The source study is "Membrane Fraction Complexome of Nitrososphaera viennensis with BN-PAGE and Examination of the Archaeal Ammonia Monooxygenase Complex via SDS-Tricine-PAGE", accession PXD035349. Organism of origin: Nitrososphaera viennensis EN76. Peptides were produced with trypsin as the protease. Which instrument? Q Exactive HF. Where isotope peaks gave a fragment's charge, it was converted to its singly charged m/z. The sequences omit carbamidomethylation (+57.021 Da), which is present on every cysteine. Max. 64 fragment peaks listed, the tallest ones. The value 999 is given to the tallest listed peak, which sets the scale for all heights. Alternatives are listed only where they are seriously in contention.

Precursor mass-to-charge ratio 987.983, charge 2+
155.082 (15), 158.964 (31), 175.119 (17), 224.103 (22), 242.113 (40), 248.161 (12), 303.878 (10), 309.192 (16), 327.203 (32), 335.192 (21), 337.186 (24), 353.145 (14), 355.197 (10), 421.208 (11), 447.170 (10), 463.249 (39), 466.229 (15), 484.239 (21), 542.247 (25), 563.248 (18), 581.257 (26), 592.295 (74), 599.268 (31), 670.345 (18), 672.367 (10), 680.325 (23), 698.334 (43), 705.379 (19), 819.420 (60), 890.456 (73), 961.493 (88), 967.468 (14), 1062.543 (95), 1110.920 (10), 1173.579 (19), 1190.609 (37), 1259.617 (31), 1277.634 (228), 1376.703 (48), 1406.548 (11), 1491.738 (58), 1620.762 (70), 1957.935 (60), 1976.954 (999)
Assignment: GPSLEDVSQTAANIEQSTK (0.99)
PTMs: none
Molecular formula: C81H135N23O34
Matched intensity: 52%
Cleavages seen: 16 of 18
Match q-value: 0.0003
Order taken from the database: G1-P2, T18-K19
Ions assigned:
m/z 248.161: y2
m/z 335.192: y3
m/z 463.249: y4
m/z 592.295: y5
m/z 705.379: y6
m/z 819.420: y7
m/z 890.456: y8
m/z 961.493: y9
m/z 1062.543: y10
m/z 1190.609: y11
m/z 1277.634: y12
m/z 1376.703: y13
m/z 1491.738: y14
m/z 1620.762: y15
m/z 155.082: b2
m/z 242.113: b3
m/z 355.197: b4
m/z 484.239: b5
m/z 599.268: b6
m/z 698.334: b7
m/z 1173.579: y11-NH3
m/z 1259.617: y12-H2O
m/z 224.103: b3-H2O
m/z 337.186: b4-H2O
m/z 466.229: b5-H2O
m/z 581.257: b6-H2O
m/z 680.325: b7-H2O
m/z 327.203: a4
m/z 670.345: a7
m/z 542.247: internal PSLED